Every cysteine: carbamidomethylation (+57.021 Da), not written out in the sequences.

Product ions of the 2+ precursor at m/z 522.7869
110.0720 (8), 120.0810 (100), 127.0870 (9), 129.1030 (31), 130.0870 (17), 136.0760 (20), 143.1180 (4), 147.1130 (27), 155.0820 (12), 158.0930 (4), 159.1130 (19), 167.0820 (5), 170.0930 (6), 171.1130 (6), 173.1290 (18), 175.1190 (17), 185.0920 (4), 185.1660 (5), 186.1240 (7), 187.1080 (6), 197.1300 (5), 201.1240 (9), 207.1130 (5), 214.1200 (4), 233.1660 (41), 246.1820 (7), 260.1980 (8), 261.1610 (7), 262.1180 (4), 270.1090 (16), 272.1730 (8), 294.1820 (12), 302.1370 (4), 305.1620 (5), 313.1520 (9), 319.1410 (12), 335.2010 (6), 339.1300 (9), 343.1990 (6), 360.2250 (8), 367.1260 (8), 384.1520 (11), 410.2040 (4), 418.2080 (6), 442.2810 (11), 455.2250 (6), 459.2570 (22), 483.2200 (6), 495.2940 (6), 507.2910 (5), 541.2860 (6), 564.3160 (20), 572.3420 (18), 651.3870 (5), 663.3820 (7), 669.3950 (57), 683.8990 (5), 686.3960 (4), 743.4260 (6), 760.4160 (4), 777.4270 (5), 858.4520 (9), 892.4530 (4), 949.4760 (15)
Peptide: FLDPPTNLK
P(correct): 0.99
Close rivals: nothing close
Molecular formula: C49H77N11O14
Monoisotopic mass: 1043.5651 Da
Precursor error: -5.6 ppm
Intensity explained: 43%
Bond coverage: 5 of 8
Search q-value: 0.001
Protein match: Methylenetetrahydrofolate dehydrogenase [NAD(+)] (NCU00963, V5IRP0)
Ion assignments: 147.1130 -> y_1 | 260.1980 -> y_2 | 572.3420 -> y_5 | 669.3950 -> y_6 | 335.2010 -> y_6^2 | 261.1610 -> b_2 | 129.1030 -> y_1-18 | 130.0870 -> y_1-17 | 651.3870 -> y_6-18 | 233.1660 -> a_2 | 313.1520 -> internal PTN | 410.2040 -> internal PPTN | 120.0810 -> imm. F

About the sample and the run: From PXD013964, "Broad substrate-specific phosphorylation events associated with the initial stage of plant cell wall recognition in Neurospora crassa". Biological source: Neurospora crassa. The sample: strain: FGSC 2489; genotype: wild type; medium: Vogel's salts, pre-grown on 2% sucrose; treatment: D-xylose; dose: 2 mM; time: 2 minute. Digestion protease: trypsin. The mass spectrometer used for acquisition was Q Exactive.